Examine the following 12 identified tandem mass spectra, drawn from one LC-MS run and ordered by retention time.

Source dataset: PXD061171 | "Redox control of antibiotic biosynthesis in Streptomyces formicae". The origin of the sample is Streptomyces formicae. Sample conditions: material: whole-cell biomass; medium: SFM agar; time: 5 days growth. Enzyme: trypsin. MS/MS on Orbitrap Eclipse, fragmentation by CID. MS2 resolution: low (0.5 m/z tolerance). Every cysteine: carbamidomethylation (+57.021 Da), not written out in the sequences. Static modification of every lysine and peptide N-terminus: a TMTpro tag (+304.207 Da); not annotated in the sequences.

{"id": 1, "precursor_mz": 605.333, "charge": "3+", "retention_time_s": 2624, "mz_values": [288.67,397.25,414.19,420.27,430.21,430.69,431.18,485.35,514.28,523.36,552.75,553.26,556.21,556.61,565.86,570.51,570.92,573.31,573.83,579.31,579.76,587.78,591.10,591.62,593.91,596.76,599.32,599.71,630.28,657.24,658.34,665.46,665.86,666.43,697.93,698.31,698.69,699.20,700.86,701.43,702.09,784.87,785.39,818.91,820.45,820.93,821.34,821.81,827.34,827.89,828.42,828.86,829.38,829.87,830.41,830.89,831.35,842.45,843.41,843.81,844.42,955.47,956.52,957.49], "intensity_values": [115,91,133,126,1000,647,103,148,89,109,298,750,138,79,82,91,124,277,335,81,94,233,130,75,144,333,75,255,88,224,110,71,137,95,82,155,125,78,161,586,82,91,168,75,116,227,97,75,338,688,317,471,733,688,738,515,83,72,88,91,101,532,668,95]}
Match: DRPADAGGLTAAPAAR (prob. 0.99)
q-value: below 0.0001 | Protein match: Regulator of the mannose operon, ManO (KY5_3191c, A0A291Q942)
Peak annotations: 485.35 [y(5)] | 556.21 [y(6) +A] | 657.24 [y(7) +T] | 827.34 [y(9) +GL] | 955.47 [y(11) +AG] | 697.93 [y(15)^2+] | 420.27 [b(1) +D] | 288.67 [b(2)^2+ +R] | 430.21 [b(5)^2+ +PAD] | 579.31 [b(9)^2+] | 665.46 [b(11)^2+ +TA] | 700.86 [b(12)^2+ +A] | 784.87 [b(14)^2+ +PA] | 820.45 [b(15)^2+ +A] | 842.45 [b(5)-NH3] | 414.19 [y(4) or y(9)^2+] | 599.32 [parent-H2O^3+] | 658.34 [y(7) isotope]

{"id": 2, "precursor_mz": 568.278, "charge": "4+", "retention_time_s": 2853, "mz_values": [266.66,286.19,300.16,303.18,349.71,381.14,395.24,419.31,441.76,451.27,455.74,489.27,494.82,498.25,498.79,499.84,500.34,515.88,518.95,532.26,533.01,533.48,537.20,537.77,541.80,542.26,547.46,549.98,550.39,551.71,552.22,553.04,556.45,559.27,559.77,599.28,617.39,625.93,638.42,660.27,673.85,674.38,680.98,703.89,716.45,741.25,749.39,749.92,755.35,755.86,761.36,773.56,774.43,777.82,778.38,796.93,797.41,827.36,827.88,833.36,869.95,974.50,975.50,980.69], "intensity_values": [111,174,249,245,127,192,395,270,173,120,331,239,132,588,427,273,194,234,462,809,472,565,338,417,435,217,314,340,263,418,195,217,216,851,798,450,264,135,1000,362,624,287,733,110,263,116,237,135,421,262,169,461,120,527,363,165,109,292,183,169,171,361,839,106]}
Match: NPTVGHYSDAYTQHYGR (prob. 0.99)
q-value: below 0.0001 | Protein match: Uncharacterized protein (KY5_7411, A0A291QL43)
Peak annotations: 395.24 [y(3) +YGR] | 532.26 [y(4) +H] | 266.66 [y(4)^2+] | 660.27 [y(5) +Q] | 761.36 [y(6) +T] | 498.25 [y(8)^2+ +AY] | 599.28 [y(10)^2+ +SD] | 680.98 [y(11)^2+ +Y] | 749.39 [y(12)^2+ +H] | 777.82 [y(13)^2+ +G] | 827.36 [y(14)^2+ +V] | 552.22 [y(14)^3+] | 419.31 [b(1) +N] | 617.39 [b(3) +PT] | 716.45 [b(4) +V] | 773.56 [b(5) +G] | 455.74 [b(6)^2+ +H] | 638.42 [b(9)^2+ +YSD] | 673.85 [b(10)^2+ +A] | 755.35 [b(11)^2+ +Y] | 869.95 [b(13)^2+ +TQ] | 796.93 [b(12)-H2O^2+] | 774.43 [b(5) isotope]

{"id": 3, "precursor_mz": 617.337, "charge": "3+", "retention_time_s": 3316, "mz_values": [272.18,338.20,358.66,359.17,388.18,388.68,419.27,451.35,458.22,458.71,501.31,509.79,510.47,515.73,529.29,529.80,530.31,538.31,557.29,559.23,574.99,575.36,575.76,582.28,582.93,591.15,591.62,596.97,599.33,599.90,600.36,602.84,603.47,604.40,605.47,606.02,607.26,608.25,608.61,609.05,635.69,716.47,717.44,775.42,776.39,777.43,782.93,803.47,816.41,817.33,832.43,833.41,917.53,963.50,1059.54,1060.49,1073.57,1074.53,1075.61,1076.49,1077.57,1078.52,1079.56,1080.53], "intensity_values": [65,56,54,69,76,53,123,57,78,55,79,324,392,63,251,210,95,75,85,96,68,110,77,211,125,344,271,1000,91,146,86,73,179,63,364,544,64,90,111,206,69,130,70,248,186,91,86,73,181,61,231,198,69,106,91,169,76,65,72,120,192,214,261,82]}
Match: NLALSNTGPATTTER (prob. 0.90)
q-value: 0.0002 | Protein match: Parallel beta-helix repeat (KY5_3676, A0A291QB51)
Peak annotations: 775.42 [y(7)] | 388.68 [y(7)^2+] | 832.43 [y(8) +G] | 419.27 [b(1) +N] | 603.47 [b(3) +LA] | 803.47 [b(5) +LS] | 917.53 [b(6) +N] | 509.79 [b(7)^2+ +T] | 1075.61 [b(8) +G] | 538.31 [b(8)^2+] | 458.22 [y(9)-H2O^2+] | 529.29 [b(8)-H2O^2+] | 575.36 [a(3)] | 716.47 [b(4) or y(14)^2+] | 604.40 [b(3) isotope]

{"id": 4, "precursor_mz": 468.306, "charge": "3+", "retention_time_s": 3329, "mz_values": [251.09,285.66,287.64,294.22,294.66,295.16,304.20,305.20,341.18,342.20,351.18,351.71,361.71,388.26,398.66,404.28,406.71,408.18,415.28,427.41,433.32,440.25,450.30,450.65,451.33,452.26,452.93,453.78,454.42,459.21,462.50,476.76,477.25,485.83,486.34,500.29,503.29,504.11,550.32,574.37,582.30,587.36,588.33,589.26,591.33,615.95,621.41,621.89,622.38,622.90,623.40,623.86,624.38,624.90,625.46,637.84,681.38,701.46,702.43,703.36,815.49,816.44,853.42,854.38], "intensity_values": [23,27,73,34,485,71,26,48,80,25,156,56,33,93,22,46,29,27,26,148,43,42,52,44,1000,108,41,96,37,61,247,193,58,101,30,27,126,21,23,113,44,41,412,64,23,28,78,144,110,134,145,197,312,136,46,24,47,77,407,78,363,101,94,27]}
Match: VVAQLHK (prob. 0.99)
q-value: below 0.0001 | Protein match: Putative DNA-binding protein (KY5_4436, A0A291QD93)
Peak annotations: 451.33 [y(1) +K] | 588.33 [y(2) +H] | 294.66 [y(2)^2+] | 701.46 [y(3) +L] | 351.18 [y(3)^2+] | 415.28 [y(4)^2+ +Q] | 500.29 [y(6)^2+ +VA] | 404.28 [b(1) +V] | 503.29 [b(2) +V] | 574.37 [b(3) +A] | 702.43 [b(4) +Q] | 815.49 [b(5) +L] | 476.76 [b(6)^2+ +H] | 433.32 [y(1)-H2O] | 462.50 [parent-H2O^3+] | 452.26 [y(1) isotope] | 504.11 [b(2) isotope] | 589.26 [y(2) isotope] | 703.36 [b(4) isotope] | 816.44 [b(5) isotope]

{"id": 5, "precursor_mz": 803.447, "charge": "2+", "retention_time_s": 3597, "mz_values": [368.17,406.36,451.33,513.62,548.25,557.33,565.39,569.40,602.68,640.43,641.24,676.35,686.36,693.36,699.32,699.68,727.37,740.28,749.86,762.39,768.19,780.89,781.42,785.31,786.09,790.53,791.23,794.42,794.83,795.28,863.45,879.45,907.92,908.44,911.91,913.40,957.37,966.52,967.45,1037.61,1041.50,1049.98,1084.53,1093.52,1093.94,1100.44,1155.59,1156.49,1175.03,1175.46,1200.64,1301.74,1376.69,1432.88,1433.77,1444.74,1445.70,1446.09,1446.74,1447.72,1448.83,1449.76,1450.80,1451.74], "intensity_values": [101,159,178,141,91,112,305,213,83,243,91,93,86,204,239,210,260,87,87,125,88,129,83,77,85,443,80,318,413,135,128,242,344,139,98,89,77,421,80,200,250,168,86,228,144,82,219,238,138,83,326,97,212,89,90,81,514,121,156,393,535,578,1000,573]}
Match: TYASWQNK (prob. 0.99)
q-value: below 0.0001 | Protein match: Luciferase-like domain-containing protein (KY5_5762c, A0A291QG57)
Peak annotations: 451.33 [y(1) +K] | 565.39 [y(2) +N] | 693.36 [y(3) +Q] | 879.45 [y(4) +W] | 966.52 [y(5) +S] | 1037.61 [y(6) +A] | 1200.64 [y(7) +Y] | 406.36 [b(1) +T] | 569.40 [b(2) +Y] | 640.43 [b(3) +A] | 727.37 [b(4) +S] | 913.40 [b(5) +W] | 1041.50 [b(6) +Q] | 1155.59 [b(7) +N] | 676.35 [y(3)-NH3] | 794.83 [parent-H2O^2+] | 641.24 [b(3) isotope] | 967.45 [y(5) isotope]

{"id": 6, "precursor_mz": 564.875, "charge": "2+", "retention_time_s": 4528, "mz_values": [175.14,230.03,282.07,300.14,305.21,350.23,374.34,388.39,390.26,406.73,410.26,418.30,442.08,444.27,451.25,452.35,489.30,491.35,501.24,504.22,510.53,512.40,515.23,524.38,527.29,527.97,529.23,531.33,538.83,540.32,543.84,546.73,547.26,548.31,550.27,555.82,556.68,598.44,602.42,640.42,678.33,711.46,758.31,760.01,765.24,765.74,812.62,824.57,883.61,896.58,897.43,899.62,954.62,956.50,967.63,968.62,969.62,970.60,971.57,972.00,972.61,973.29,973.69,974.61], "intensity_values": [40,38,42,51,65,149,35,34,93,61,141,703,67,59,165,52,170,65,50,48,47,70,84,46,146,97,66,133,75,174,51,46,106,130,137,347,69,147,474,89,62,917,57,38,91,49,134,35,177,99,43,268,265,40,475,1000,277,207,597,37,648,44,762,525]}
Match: IALPLAAR (prob. 0.99)
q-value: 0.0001 | Protein match: Methyltransferase SCO0408 (KY5_0275, A0A291Q193)
Peak annotations: 175.14 [y(1) +R] | 527.29 [y(5)] | 640.42 [y(6) +L] | 711.46 [y(7) +A] | 418.30 [b(1) +I] | 489.30 [b(2) +A] | 602.42 [b(3) +L] | 812.62 [b(5) +PL] | 883.61 [b(6) +A] | 954.62 [b(7) +A] | 300.14 [y(3)-NH3] | 390.26 [a(1)] | 555.82 [parent-H2O^2+]

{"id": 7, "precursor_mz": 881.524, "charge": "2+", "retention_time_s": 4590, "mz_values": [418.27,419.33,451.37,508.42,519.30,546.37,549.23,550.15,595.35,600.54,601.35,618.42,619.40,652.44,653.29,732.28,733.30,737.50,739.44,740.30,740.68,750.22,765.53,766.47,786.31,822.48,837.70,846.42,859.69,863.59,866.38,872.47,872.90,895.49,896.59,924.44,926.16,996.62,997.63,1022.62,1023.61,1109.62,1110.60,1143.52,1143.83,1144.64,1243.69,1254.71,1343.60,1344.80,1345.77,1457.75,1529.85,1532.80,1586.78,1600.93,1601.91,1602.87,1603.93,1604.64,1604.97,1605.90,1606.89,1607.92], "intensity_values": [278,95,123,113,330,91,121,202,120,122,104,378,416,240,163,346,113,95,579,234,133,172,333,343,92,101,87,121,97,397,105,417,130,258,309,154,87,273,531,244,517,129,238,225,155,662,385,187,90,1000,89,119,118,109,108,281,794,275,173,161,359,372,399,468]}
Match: LTVFTGVSGSGK at M+1 (prob. 0.90)
Peak annotations: 451.37 [y(1) +K] | 508.42 [y(2) +G] | 595.35 [y(3) +S] | 652.44 [y(4) +G] | 739.44 [y(5) +S] | 895.49 [y(7) +GV] | 996.62 [y(8) +T] | 1143.52 [y(9) +F] | 418.27 [b(1) +L] | 519.30 [b(2) +T] | 618.42 [b(3) +V] | 765.53 [b(4) +F] | 1022.62 [b(7) +TGV] | 1109.62 [b(8) +S] | 600.54 [b(3)-H2O] | 737.50 [a(4)] | 419.33 [b(1) isotope] | 740.30 [y(5) isotope]

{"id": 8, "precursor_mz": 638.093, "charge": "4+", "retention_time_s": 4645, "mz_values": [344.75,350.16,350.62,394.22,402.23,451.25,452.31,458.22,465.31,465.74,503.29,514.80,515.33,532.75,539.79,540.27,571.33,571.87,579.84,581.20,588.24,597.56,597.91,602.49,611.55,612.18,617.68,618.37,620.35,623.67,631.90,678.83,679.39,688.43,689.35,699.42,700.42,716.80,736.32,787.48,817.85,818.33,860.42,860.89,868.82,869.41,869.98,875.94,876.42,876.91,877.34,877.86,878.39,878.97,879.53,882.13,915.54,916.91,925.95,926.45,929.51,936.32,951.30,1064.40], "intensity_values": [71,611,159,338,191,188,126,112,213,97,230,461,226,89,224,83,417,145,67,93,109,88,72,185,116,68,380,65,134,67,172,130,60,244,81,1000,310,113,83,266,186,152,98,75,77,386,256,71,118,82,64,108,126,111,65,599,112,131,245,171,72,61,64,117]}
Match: VINGVQYDSPTSDGLPVTGIGR (prob. 0.99)
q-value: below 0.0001 | Protein match: Neutral metalloproteinase (KY5_5586c, A0A291QGJ2)
Peak annotations: 402.23 [y(4)] | 503.29 [y(5) +T] | 602.49 [y(6) +V] | 699.42 [y(7) +P] | 350.16 [y(7)^2+] | 678.83 [y(14)^2+] | 736.32 [y(15)^2+ +D] | 817.85 [y(16)^2+ +Y] | 882.13 [y(17)^2+ +Q] | 688.43 [b(4)] | 344.75 [b(4)^2+] | 787.48 [b(5) +V] | 394.22 [b(5)^2+] | 915.54 [b(6) +Q] | 925.95 [b(15)^2+] | 860.42 [b(14)-H2O^2+] | 869.41 [b(14)^2+ or y(9)] | 689.35 [b(4) isotope] | 700.42 [y(7) isotope]

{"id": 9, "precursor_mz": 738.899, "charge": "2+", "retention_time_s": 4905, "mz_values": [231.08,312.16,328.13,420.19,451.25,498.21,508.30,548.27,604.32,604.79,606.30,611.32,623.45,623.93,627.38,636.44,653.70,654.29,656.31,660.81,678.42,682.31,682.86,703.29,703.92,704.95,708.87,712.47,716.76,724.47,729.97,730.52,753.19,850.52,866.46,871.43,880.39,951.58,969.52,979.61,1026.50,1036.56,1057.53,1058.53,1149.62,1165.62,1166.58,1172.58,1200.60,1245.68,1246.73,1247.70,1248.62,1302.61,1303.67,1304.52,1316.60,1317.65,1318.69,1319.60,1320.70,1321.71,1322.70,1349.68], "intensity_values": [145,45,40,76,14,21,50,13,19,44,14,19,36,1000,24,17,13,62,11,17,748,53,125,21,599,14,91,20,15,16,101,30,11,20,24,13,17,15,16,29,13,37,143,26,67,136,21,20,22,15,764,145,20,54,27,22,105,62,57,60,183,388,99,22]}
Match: DWFLLGEHR (prob. 0.90)
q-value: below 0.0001 | Protein match: non-specific serine/threonine protein kinase (KY5_2389c, A0A291Q7F2)
Peak annotations: 312.16 [y(2) +HR] | 498.21 [y(4) +GE] | 1057.53 [y(8)] | 420.19 [b(1) +D] | 606.30 [b(2) +W] | 866.46 [b(4) +FL] | 979.61 [b(5) +L] | 1036.56 [b(6) +G] | 1165.62 [b(7) +E] | 1302.61 [b(8) +H] | 729.97 [parent-H2O^2+] | 1058.53 [y(8) isotope] | 1166.58 [b(7) isotope] | 1303.67 [b(8) isotope]

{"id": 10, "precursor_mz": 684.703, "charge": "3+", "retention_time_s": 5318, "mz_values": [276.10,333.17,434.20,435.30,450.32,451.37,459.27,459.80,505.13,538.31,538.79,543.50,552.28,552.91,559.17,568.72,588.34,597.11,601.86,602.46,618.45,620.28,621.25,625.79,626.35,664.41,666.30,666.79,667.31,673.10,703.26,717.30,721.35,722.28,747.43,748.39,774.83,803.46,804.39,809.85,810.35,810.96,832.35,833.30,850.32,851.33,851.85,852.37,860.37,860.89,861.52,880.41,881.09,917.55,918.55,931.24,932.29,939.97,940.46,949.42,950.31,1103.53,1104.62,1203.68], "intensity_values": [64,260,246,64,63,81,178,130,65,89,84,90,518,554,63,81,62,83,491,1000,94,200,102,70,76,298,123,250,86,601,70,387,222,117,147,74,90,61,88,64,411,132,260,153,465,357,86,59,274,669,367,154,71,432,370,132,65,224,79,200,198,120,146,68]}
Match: TLVELGWVETDATGTR (prob. 0.99)
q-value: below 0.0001
Peak annotations: 276.10 [y(2) +TR] | 333.17 [y(3) +G] | 434.20 [y(4) +T] | 505.13 [y(5) +A] | 620.28 [y(6) +D] | 721.35 [y(7) +T] | 850.32 [y(8) +E] | 949.42 [y(9) +V] | 568.72 [y(10)^2+ +W] | 597.11 [y(11)^2+ +G] | 618.45 [b(3) +TLV] | 747.43 [b(4) +E] | 917.55 [b(6) +LG] | 459.27 [b(6)^2+] | 1103.53 [b(7) +W] | 552.28 [b(7)^2+] | 601.86 [b(8)^2+ +V] | 666.79 [b(9)^2+ +E] | 774.83 [b(11)^2+ +TD] | 810.35 [b(12)^2+ +A] | 860.89 [b(13)^2+ +T] | 939.97 [b(15)^2+ +GT] | 703.26 [y(7)-H2O] | 832.35 [y(8)-H2O] | 559.17 [y(10)-H2O^2+] | 435.30 [y(4) isotope] | 621.25 [y(6) isotope] | 722.28 [y(7) isotope] | 748.39 [b(4) isotope] | 833.30 [y(8)-H2O isotope]

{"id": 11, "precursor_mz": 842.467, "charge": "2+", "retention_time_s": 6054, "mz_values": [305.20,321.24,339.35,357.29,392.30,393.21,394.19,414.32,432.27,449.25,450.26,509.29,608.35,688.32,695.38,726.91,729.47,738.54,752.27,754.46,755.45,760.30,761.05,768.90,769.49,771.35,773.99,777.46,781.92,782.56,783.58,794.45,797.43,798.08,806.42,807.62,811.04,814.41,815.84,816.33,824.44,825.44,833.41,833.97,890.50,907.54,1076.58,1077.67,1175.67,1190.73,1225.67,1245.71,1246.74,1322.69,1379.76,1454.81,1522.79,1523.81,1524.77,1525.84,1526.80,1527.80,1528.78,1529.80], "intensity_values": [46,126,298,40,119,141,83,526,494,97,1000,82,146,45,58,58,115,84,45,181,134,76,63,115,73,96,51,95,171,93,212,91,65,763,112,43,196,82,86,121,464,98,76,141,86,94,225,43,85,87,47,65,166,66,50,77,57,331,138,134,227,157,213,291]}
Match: GFVWLNGFNLGR (prob. 0.90)
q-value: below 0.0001 | Protein match: Beta-galactosidase (KY5_1982, A0A291Q5C5)
Peak annotations: 777.46 [y(7)] | 890.50 [y(8) +L] | 1076.58 [y(9) +W] | 1175.67 [y(10) +V] | 509.29 [b(2) +GF] | 608.35 [b(3) +V] | 794.45 [b(4) +W] | 907.54 [b(5) +L] | 1225.67 [b(8) +NGF] | 760.30 [y(7)-NH3] | 833.41 [parent-H2O^2+] | 1077.67 [y(9) isotope]

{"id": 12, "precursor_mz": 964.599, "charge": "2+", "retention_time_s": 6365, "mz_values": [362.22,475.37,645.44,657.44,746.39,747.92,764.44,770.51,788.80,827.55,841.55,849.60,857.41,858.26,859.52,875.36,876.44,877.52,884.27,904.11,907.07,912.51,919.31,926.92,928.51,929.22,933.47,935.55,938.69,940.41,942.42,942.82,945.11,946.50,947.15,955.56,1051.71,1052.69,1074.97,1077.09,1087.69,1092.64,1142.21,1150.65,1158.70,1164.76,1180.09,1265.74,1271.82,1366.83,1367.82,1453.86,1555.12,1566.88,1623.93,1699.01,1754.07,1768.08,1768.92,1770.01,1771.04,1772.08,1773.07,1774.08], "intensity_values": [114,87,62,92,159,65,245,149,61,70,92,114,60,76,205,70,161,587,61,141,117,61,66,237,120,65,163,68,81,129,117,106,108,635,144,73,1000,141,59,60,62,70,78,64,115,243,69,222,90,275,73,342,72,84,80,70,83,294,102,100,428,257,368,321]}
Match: GLSTTLPLALGLLQAR (prob. 0.99)
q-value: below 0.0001 | Protein match: Winged helix DNA-binding domain-containing protein (KY5_3523c, A0A291QA11)
Peak annotations: 657.44 [y(6)] | 770.51 [y(7) +L] | 841.55 [y(8) +A] | 1051.71 [y(10) +PL] | 1164.76 [y(11) +L] | 1265.74 [y(12) +T] | 1366.83 [y(13) +T] | 1453.86 [y(14) +S] | 1566.88 [y(15) +L] | 362.22 [b(1) +G] | 475.37 [b(2) +L] | 764.44 [b(5) +STT] | 877.52 [b(6) +L] | 1087.69 [b(8) +PL] | 1158.70 [b(9) +A] | 1271.82 [b(10) +L] | 1555.12 [b(13) +GLL] | 1754.07 [b(15) +QA] | 645.44 [b(4)-H2O] | 746.39 [b(5)-H2O] | 859.52 [b(6)-H2O] | 849.60 [a(6)] | 946.50 [a(7)] | 955.56 [parent-H2O^2+] | 1052.69 [y(10) isotope] | 1367.82 [y(13) isotope]